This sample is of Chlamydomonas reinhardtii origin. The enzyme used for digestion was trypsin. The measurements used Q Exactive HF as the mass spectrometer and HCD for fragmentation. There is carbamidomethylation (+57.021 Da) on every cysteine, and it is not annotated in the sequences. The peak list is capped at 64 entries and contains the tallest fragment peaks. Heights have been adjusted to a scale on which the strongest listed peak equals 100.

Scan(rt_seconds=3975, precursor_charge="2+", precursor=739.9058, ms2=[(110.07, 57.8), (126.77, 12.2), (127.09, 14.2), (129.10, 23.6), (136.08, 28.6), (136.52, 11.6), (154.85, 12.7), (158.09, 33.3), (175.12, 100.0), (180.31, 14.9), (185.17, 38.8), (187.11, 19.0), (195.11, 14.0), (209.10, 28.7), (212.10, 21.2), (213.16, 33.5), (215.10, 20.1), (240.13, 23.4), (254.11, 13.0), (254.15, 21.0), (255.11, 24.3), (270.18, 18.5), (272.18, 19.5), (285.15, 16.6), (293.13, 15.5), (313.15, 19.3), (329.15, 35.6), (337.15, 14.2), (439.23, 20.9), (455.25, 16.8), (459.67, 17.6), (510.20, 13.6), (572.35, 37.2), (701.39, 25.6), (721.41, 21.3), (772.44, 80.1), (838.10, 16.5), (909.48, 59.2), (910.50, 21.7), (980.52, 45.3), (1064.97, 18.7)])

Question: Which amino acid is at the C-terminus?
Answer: Arginine [R].

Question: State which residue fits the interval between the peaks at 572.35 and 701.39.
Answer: Observed 129.04, residue mass 129.04, matched to glutamate (E).

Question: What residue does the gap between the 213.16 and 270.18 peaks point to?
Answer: The observed gap, 57.02, agrees with the residue mass of glycine (G), 57.02.

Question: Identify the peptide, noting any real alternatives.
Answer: VLGTQAHAEAAAIAR
P(correct): 0.99

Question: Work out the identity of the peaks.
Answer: 110.07 = imm H, 158.09 = y1-NH3, 175.12 = y1, 185.17 = a2, 209.10 = internal AH, 213.16 = b2, 270.18 = b3, 455.25 = y9++, 572.35 = y6, 701.39 = y7, 772.44 = y8, 909.48 = y9, 980.52 = y10

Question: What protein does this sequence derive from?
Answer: AAA+ ATPase domain-containing protein (CHLRE_17g747247v5, A0A2K3CS49), residues 1388 to 1402.

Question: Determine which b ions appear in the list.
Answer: b2 and b3.

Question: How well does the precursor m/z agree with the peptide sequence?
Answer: That is an error of -2.1 ppm, since the calculated m/z is 739.9073.

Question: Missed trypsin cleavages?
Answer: No site was missed.